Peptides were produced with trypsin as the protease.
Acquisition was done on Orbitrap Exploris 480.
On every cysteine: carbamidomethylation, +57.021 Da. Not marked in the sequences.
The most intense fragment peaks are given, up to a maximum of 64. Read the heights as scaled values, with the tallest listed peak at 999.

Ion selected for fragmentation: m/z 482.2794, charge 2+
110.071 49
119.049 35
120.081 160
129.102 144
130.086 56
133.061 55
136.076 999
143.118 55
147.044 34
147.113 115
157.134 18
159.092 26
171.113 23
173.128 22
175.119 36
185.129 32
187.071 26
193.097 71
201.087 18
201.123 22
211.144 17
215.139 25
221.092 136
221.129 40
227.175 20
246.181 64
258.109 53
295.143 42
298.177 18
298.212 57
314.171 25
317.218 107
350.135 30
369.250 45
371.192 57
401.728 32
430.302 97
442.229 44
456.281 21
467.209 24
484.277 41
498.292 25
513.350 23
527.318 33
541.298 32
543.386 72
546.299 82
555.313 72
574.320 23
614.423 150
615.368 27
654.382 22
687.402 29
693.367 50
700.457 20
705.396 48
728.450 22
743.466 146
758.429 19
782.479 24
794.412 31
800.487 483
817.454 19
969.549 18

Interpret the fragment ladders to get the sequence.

The neutral mass is 962.544 Da for the 2+ precursor at m/z 482.2794.

The y ions, taken from the C-terminus, build up from water plus a proton (19.018):
y1 147.113: +128.095 = K
y2 246.181: +99.068 = V
y3 317.218: +71.037 = A
y4 430.302: +113.084 = L/I
y5 543.386: +113.084 = L/I
y6 614.423: +71.037 = A
y7 743.466: +129.043 = E
y8 800.487: +57.021 = G
Whole peptide (MH+) minus the last y ion: 163.06 = Y

b ladder, starting at 1.007 for a proton, read from the N-terminus:
b2 221.092: +220.085 = maybe G + Y; order not shown
b3 350.135: +129.043 = E

The match is YGEALLAVK (calculated mass 962.544 Da). The mass differences alone cannot distinguish L from I.

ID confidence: very strong, 99%
Explained peaks:
147.11	y1
246.18	y2
317.22	y3
430.30	y4
543.39	y5
614.42	y6
743.47	y7
800.49	y8
221.09	b2
350.14	b3
129.10	y1-H2O
130.09	y1-NH3
782.48	y8-H2O
193.10	a2
143.12	internal AV-CO
157.13	internal AL-CO
171.11	internal AV
185.13	internal AL
187.07	internal GE
201.09	internal EA
227.18	internal LL
258.11	internal GEA
298.21	internal ALL
314.17	internal EAL
369.25	internal ALLA
371.19	internal GEAL
136.08	Imm-Y